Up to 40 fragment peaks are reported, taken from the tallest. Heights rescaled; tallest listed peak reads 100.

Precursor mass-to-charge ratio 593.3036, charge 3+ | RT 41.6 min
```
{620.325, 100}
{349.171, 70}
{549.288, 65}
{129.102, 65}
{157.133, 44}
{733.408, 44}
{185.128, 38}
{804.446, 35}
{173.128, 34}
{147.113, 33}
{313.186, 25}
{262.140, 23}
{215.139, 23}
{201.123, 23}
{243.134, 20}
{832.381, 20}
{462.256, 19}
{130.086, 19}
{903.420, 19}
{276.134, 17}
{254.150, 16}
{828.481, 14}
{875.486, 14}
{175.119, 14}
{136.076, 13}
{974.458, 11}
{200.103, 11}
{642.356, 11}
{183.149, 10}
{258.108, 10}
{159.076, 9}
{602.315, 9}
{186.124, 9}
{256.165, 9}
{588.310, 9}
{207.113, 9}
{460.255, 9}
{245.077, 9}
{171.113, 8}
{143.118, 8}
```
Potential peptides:
* LAQFQEDAAALASISDK - 99%
PTMs: none; Precursor mass error: -0.2 ppm; Cleavages seen: 14 of 16; From protein: Cytochrome c (VSAL_II0462, B6ER86); Location: 112-128; Taxon: Aliivibrio salmonicida; Observed mass: 1776.889 Da
Fragment ions:
- y1-H2O, 129.102
- y1-NH3, 130.086
- y1, 147.113
- a2, 157.133
- int. AS, 159.076
- int. SI-CO, 173.128
- b2, 185.128
- int. AQ, 200.103
- int. SI, 201.123
- int. ED, 245.077
- int. AAL, 256.165
- int. QE, 258.108
- y2, 262.140
- int. QF, 276.134
- b3, 313.186
- y3, 349.171
- b4, 460.255
- y4, 462.256
- y5, 549.288
- b5, 588.310
- y6-H2O, 602.315
- y6, 620.325
- y7, 733.408
- y8, 804.446
- b7, 832.381
- y9, 875.486
- b8, 903.420
- b9, 974.458

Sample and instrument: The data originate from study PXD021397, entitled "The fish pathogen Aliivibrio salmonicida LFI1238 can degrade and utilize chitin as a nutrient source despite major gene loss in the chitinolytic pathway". The origin of the sample is Aliivibrio salmonicida LFI1238. Recorded for this sample: strain: LFI1238; medium: minimal medium with 1% beta-chitin as sole carbon source; time: mid-exponential phase. The peptides result from digestion with trypsin. Acquisition details: instrument Q Exactive, fragmentation HCD.